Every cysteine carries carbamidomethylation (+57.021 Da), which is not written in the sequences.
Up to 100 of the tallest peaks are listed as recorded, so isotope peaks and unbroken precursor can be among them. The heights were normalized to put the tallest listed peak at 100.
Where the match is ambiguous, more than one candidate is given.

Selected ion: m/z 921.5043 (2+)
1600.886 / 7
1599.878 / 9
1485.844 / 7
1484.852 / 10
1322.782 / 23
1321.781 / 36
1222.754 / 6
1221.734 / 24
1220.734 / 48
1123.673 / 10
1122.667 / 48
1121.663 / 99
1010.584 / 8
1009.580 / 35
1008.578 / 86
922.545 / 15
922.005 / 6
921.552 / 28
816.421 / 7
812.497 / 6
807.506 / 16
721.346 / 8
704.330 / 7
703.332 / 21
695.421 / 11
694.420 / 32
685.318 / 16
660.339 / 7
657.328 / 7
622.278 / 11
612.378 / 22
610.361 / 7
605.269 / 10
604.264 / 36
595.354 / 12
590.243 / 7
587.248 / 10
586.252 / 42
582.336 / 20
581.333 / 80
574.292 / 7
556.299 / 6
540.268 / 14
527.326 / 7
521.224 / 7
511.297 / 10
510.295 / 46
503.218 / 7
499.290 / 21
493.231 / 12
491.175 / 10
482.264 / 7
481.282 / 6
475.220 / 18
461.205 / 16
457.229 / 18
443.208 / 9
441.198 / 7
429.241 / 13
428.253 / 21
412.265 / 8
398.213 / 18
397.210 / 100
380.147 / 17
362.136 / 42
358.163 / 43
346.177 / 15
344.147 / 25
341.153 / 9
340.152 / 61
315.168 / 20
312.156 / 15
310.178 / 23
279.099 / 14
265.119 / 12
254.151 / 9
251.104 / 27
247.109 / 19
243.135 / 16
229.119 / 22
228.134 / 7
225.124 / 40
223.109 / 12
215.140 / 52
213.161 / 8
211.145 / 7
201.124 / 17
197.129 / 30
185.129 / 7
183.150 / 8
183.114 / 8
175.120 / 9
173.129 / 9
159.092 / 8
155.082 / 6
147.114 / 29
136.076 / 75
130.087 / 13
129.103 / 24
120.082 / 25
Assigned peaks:
  147.11 y(1)
  310.18 y(2)
  397.21 y(3)
  510.30 y(4)
  581.33 y(5)
  694.42 y(6)
  807.51 y(7)
  1008.58 y(9)
  1121.66 y(10)
  1220.73 y(11)
  1321.78 y(12)
  1484.85 y(13)
  1599.88 y(14)
  243.14 b(2)
  358.16 b(3)
  521.22 b(4)
  622.28 b(5)
  721.35 b(6)
  129.10 y(1)-H2O
  130.09 y(1)-NH3
  225.12 b(2)-H2O
  340.15 b(3)-H2O
  503.22 b(4)-H2O
  604.26 b(5)-H2O
  703.33 b(6)-H2O
  816.42 b(7)-H2O
  215.14 a(2)
  493.23 a(4)
  173.13 TV-CO internal
  183.11 TV-H2O internal
  185.13 IA internal
  201.12 TV internal
  213.16 VL internal
  223.11 SY-CO internal
  228.13 NL internal
  229.12 LD internal
  247.11 YT-H2O internal
  251.10 SY internal
  265.12 YT internal
  279.10 DY internal
  315.17 LSN internal
  362.14 DYT-H2O internal
  380.15 DYT internal
  428.25 LSNL internal
  136.08 immonium Y
  341.15 b(3)-H2O M+1
  398.21 y(3) M+1
  511.30 y(4) M+1
  582.34 y(5) M+1
  605.27 b(5)-H2O M+1
  695.42 y(6) M+1
  704.33 b(6)-H2O M+1
  1009.58 y(9) M+1
  1010.58 y(9) M+2
  1122.67 y(10) M+1
  1123.67 y(10) M+2
  1221.73 y(11) M+1
  1322.78 y(12) M+1
  1485.84 y(13) M+1
  1600.89 y(14) M+1
First choice: ELDYTVLSNLIAISYK (prob. 99%)
Formula: C85H136N18O27 | Calculated mass: 1840.9822 Da | Precursor mass error: +6.4 ppm | Precursor neutral mass: 1840.994 Da

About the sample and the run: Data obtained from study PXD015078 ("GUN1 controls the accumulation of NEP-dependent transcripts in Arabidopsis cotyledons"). Sampled organism(s): Arabidopsis thaliana. Conditions of this sample: strain: Col-0; genotype: wild type; material: seedlings (cotyledons); treatment: none (no lincomycin); time: 6 days after sowing; extract: soluble protein fraction. Digest: trypsin. Tandem mass spectra were obtained on Q Exactive.